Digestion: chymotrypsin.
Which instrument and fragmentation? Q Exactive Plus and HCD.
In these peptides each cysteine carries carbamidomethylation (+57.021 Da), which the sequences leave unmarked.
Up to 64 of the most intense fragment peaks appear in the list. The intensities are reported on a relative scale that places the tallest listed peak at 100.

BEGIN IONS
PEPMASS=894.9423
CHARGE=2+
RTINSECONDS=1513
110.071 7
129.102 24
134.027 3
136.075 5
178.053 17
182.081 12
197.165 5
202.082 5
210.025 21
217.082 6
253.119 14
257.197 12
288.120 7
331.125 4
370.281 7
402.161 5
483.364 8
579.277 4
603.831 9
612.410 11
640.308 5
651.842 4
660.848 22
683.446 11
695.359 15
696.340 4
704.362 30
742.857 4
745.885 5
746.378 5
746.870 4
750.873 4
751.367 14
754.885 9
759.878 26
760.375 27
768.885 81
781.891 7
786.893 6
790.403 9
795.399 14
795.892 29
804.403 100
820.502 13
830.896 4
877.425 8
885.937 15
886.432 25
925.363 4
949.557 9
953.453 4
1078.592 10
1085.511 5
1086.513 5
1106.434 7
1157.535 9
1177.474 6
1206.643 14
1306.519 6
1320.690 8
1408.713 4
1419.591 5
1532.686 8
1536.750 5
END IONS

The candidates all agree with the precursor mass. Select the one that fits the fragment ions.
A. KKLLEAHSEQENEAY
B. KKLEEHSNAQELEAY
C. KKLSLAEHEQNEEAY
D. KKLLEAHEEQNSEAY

Select D (KKLLEAHEEQNSEAY). Count of matched b and y ions: 18 for A, 11 for B, 11 for C and 24 for D.

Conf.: 99%
Fragment assignments: 182.081 -> y1+ | 253.119 -> y2+ | 1106.434 -> y9+ | 1177.474 -> y10+ | 1306.519 -> y11+ | 1419.591 -> y12+ | 1532.686 -> y13+ | 830.896 -> y14++ | 257.197 -> b2+ | 370.281 -> b3+ | 483.364 -> b4+ | 612.410 -> b5+ | 683.446 -> b6+ | 820.502 -> b7+ | 949.557 -> b8+ | 1078.592 -> b9+ | 1206.643 -> b10+ | 603.831 -> b10++ | 1320.690 -> b11+ | 660.848 -> b11++ | 704.362 -> b12++ | 1536.750 -> b13+ | 768.885 -> b13++ | 804.403 -> b14++ | 651.842 -> b11-H2O++ | 695.359 -> b12-H2O++ | 759.878 -> b13-H2O++ | 760.375 -> b13-NH3++ | 795.399 -> b14-H2O++ | 795.892 -> b14-NH3++ | 885.937 -> parent-H2O++ | 886.432 -> parent-NH3++ | 202.082 -> internal NS | 217.082 -> internal SE | 288.120 -> internal SEA | 331.125 -> internal NSE | 402.161 -> internal NSEA | 110.071 -> immonium H | 136.075 -> immonium Y